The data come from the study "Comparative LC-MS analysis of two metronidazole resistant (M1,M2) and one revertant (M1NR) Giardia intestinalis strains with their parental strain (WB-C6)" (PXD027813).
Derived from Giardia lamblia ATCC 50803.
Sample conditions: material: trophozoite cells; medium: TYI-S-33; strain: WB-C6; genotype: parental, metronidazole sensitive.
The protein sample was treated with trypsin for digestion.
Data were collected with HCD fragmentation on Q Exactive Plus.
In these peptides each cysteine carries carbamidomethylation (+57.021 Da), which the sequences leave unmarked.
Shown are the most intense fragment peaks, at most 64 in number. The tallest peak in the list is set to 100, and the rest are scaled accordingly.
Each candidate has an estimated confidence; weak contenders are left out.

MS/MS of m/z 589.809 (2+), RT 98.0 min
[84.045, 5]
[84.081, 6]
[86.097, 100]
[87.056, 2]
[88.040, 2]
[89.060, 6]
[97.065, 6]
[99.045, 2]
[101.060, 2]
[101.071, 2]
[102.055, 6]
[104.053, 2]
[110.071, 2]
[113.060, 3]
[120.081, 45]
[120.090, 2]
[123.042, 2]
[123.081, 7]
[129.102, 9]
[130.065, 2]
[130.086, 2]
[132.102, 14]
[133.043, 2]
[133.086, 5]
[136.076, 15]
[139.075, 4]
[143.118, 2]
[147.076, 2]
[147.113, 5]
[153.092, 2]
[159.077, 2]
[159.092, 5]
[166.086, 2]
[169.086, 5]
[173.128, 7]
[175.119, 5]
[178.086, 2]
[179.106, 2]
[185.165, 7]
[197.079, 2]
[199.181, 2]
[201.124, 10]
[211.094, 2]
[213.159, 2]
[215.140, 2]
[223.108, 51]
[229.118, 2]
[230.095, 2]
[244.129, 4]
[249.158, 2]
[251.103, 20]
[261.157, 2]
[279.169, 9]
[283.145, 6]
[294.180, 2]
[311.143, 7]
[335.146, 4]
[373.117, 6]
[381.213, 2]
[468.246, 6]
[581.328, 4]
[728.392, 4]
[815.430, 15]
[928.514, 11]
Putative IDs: {"SYLSFLSSFK": "firm"}
Chemical formula: C57H83N11O16
Calculated mass: 1177.6019 Da
Intensity explained: 66%
Bonds covered: 8 of 9
Protein: Outer-arm dynein gamma (GL50803_0016804B, A0A644EYZ9)
Neutral mass: 1177.603 Da
Peak labels:
[84.045, 5] (none)
[84.081, 6] (imm(K-NH3))
[86.097, 100] (imm(L/I))
[87.056, 2] (none)
[88.040, 2] (none)
[89.060, 6] (none)
[97.065, 6] (none)
[99.045, 2] (none)
[101.060, 2] (none)
[101.071, 2] (none)
[102.055, 6] (none)
[104.053, 2] (none)
[110.071, 2] (none)
[113.060, 3] (none)
[120.081, 45] (imm(F))
[120.090, 2] (none)
[123.042, 2] (none)
[123.081, 7] (none)
[129.102, 9] (y1-H2O)
[130.065, 2] (none)
[130.086, 2] (y1-NH3)
[132.102, 14] (none)
[133.043, 2] (none)
[133.086, 5] (none)
[136.076, 15] (imm(Y))
[139.075, 4] (none)
[143.118, 2] (none)
[147.076, 2] (none)
[147.113, 5] (y1)
[153.092, 2] (none)
[159.077, 2] (none)
[159.092, 5] (none)
[166.086, 2] (none)
[169.086, 5] (none)
[173.128, 7] (int LS-CO)
[175.119, 5] (none)
[178.086, 2] (none)
[179.106, 2] (none)
[185.165, 7] (none)
[197.079, 2] (none)
[199.181, 2] (none)
[201.124, 10] (int LS)
[211.094, 2] (none)
[213.159, 2] (none)
[215.140, 2] (none)
[223.108, 51] (a2)
[229.118, 2] (none)
[230.095, 2] (none)
[244.129, 4] (none)
[249.158, 2] (none)
[251.103, 20] (b2)
[261.157, 2] (none)
[279.169, 9] (none)
[283.145, 6] (none)
[294.180, 2] (y2)
[311.143, 7] (none)
[335.146, 4] (none)
[373.117, 6] (none)
[381.213, 2] (y3)
[468.246, 6] (y4)
[581.328, 4] (y5)
[728.392, 4] (y6)
[815.430, 15] (y7)
[928.514, 11] (y8)